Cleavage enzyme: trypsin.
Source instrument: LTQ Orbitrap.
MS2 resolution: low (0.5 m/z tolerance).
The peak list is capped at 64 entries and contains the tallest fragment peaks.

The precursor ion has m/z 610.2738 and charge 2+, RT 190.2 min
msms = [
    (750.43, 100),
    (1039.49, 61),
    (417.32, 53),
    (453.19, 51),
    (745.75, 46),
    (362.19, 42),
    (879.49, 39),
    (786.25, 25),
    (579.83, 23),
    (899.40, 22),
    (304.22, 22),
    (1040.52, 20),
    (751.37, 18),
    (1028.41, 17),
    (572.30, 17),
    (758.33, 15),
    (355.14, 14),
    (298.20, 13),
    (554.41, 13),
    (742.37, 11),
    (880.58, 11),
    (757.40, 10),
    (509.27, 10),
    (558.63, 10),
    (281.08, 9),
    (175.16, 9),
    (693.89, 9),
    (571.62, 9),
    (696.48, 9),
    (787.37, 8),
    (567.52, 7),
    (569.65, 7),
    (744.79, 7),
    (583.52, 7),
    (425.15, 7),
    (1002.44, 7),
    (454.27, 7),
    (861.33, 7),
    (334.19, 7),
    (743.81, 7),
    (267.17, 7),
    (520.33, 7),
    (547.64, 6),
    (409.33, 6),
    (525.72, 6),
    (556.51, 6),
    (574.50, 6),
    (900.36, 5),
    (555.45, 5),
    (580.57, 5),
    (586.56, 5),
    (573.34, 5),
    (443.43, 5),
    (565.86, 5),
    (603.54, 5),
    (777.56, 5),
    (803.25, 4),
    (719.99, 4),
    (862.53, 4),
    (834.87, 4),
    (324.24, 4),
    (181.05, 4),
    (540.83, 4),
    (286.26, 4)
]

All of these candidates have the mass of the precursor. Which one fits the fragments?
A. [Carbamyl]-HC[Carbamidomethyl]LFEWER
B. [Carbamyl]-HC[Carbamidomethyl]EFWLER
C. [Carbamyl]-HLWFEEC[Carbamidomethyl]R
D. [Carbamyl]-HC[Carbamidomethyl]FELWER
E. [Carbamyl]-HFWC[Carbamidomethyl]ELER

B, i.e. [Carbamyl]-HC[Carbamidomethyl]EFWLER. Matched fragment ions of the b and y series: 7 for A, 10 for B, 5 for C, 7 for D and 7 for E.

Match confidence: fairly confident, 90%
Explained peaks: 175.16 is y1, 181.05 is b1, 286.26 is y2-18, 304.22 is y2, 417.32 is y3, 520.33 is y7(2+), 750.43 is y5, 751.37 is y5 13C, 803.25 is b5, 879.49 is y6, 880.58 is y6 13C, 1039.49 is y7, 1040.52 is y7 13C